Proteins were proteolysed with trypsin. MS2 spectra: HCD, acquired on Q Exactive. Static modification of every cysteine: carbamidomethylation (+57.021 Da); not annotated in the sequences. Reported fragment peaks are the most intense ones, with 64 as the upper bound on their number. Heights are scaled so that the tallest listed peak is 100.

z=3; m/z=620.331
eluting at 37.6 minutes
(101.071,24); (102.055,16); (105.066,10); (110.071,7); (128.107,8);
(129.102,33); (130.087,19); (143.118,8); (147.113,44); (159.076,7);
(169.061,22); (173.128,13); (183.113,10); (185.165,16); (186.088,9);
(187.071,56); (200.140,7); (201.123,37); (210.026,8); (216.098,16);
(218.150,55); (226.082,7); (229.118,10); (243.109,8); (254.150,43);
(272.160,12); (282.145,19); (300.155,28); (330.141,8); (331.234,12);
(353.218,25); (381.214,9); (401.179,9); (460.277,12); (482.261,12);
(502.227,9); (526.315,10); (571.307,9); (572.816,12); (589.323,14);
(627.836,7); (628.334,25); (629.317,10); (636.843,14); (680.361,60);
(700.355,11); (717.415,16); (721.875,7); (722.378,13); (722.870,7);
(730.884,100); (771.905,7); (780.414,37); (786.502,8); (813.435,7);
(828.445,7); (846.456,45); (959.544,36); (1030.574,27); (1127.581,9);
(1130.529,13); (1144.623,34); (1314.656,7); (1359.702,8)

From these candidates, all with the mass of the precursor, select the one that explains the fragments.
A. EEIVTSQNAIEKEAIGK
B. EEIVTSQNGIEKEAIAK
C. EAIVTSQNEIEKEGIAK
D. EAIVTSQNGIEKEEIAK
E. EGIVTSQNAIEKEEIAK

Chosen: E (EGIVTSQNAIEKEEIAK).

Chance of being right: 99%
Explained peaks:
y13++ 730.884
y12++ 680.361
b2 187.071
y2 218.150
y7 846.456
y1 147.113
y2-NH3 201.123
y14++ 780.414
y8 959.544
y10 1144.623
y1-H2O 129.102
b3 300.155
y9 1030.574
y11-NH3++ 628.334
imm. Q 101.071
b2-H2O 169.061
b3-H2O 282.145
y1-NH3 130.087
internal-SQ 216.098
y6 717.415
a1 102.055
y5 589.323
y11++ 636.843
y13-H2O++ isotope 722.378
y3 331.234
b5-H2O 482.261
a3 272.160
y4 460.277
y10++ 572.816
b13++ 700.355
internal-SQNA 401.179
internal-NA 186.088
b4-H2O 381.214
y5-H2O 571.307
y12 1359.702
internal-QN 243.109
internal-SQN 330.141
y13-H2O++ 721.875
y11-H2O++ 627.836
y2-H2O 200.140
y7-H2O 828.445
y14-NH3++ 771.905
a2 159.076